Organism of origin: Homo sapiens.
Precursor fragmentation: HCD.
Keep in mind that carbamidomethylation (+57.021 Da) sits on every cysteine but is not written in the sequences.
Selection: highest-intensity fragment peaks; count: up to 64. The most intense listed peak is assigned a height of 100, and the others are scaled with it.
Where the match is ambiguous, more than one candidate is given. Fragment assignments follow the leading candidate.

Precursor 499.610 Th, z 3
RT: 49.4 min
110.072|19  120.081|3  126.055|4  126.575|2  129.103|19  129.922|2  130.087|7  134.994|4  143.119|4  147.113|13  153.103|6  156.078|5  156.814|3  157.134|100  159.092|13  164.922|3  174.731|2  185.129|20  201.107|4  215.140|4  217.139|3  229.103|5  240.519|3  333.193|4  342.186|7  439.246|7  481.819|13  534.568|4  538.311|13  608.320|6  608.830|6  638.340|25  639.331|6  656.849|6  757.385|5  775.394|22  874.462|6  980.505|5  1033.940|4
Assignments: 147.113 [y1]; 333.193 [y2]; 638.340 [y5]; 775.394 [y6]; 874.462 [y7]; 608.320 [y10++]; 656.849 [y11++]; 185.129 [b2]; 129.103 [y1-H2O]; 130.087 [y1-NH3]; 757.385 [y6-H2O]; 157.134 [a2]; 201.107 [int PM-CO]; 229.103 [int PM]; 342.186 [int PML]; 538.311 [int PPMLV]; 110.072 [imm. H]; 120.081 [imm. F]; 159.092 [imm. W]
Best match: ALPPMLVHGTFWK
Assignment confidence: confident
Not ruled out: none found
Cleavages seen: 7 of 12 | Residues whose order the peaks leave open: A1-L2, P4-L6, G9-F11